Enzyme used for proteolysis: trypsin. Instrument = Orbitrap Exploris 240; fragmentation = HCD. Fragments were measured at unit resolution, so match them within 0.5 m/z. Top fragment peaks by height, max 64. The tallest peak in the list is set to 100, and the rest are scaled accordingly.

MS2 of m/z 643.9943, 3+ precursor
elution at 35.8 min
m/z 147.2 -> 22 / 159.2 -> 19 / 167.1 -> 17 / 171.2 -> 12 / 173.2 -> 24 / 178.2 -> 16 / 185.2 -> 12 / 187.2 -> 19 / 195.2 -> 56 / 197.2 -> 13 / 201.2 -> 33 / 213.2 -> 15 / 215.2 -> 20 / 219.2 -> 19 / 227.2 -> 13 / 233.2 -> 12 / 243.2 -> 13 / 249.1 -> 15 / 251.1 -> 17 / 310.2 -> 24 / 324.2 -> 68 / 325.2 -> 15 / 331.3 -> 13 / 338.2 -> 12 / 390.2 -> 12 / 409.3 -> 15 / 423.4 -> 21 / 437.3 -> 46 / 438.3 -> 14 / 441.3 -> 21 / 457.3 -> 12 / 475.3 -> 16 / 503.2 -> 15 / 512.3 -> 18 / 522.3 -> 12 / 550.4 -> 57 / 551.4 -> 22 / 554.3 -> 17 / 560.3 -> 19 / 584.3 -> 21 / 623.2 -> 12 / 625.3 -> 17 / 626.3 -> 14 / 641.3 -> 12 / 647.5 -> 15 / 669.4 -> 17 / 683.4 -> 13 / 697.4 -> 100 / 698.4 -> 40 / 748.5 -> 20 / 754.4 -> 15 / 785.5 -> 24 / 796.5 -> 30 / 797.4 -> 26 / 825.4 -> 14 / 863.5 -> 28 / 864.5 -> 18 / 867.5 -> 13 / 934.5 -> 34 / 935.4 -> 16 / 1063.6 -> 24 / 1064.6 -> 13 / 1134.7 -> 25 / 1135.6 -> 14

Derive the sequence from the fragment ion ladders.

The precursor appears at m/z 643.9943 with charge 3+; its neutral mass is 1928.961 Da.

Starting from water plus a proton (19.018), the y series reads from the C-terminus:
y1 147.2: +128.2 = K/Q
y2 310.2: +163.0 = Y
y3 423.4: +113.2 = L/I
y4 560.3: +136.9 = H
y5 647.5: +87.2 = S
y6 748.5: +101.0 = T
y7 863.5: +115.0 = D
y8 934.5: +71.0 = A
y9 1063.6: +129.1 = E
y10 1134.7: +71.1 = A
Intact peptide (MH+) less the final y ion: 795.3 = residues not identified by this step

The b series goes from the N-terminus, and its starting value is a proton (1.007):
b2 195.2: +194.2 = possibly G + H, or P + P (order not shown)
b3 324.2: +129.0 = E
b4 437.3: +113.1 = L/I
b5 550.4: +113.1 = L/I
b6 697.4: +147.0 = F
b7 796.5: +99.1 = V
b8 867.5: +71.0 = A

Reading, N- to C-terminus: (194.2 Da)ELLFVAEADTSHLY(K/Q) (unresolved stretches are given as masses). Leu and Ile weigh the same, so both are written L.

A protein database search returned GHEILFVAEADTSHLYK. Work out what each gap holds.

- GH: calculated 194.080, observed 194.2
Peptide mass: 1928.963 Da (calculated).

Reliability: confident, 99%
Labelled peaks: 147.2 y1 | 167.1 a2 | 195.2 b2 | 219.2 b4++ | 310.2 y2 | 324.2 b3 | 409.3 a4 | 423.4 y3 | 437.3 b4 | 438.3 b4 13C | 522.3 a5 | 550.4 b5 | 551.4 b5 13C | 560.3 y4 | 647.5 y5 | 669.4 a6 | 697.4 b6 | 698.4 b6 13C | 748.5 y6 | 754.4 b14++ | 796.5 b7 | 863.5 y7 | 864.5 y7 13C | 867.5 b8 | 934.5 y8 | 935.4 y8 13C | 1063.6 y9 | 1064.6 y9 13C | 1134.7 y10 | 1135.6 y10 13C